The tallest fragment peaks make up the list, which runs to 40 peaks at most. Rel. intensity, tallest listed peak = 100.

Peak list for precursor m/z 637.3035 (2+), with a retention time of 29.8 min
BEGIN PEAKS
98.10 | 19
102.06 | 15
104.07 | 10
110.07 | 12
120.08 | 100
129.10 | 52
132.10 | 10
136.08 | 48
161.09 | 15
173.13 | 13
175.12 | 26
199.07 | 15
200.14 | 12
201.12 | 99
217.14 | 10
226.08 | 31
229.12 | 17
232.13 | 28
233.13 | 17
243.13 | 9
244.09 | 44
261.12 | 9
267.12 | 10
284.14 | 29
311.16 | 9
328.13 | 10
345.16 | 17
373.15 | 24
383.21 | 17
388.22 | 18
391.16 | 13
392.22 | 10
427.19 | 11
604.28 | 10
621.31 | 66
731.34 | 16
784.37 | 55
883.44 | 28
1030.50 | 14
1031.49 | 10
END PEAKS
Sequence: ENFVYPWYR [confident, 99%]
PTMs: none; Chemical formula: C63H80N14O15; Precursor mass error: -0.2 ppm; Matched intensity: 54%; Cleavages seen: 5 of 8; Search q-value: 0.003; From protein: Sorting nexin-14 (SNX14, Q9Y5W7); Protein positions: 146-154
Fragment annotation: 175.12 y1, 621.31 y4, 311.16 y4++, 784.37 y5, 883.44 y6, 244.09 b2, 391.16 b3, 604.28 y4-NH3, 226.08 b2-H2O, 373.15 b3-H2O, 102.06 a1, 233.13 YP-CO internal, 261.12 YP internal, 284.14 PW internal, 120.08 imm F, 136.08 imm Y

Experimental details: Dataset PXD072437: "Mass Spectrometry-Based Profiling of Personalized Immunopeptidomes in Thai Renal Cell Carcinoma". Organism(s): Homo sapiens. A protease was not used on the sample before the peptides were measured. Acquisition instrument: Q Exactive HF.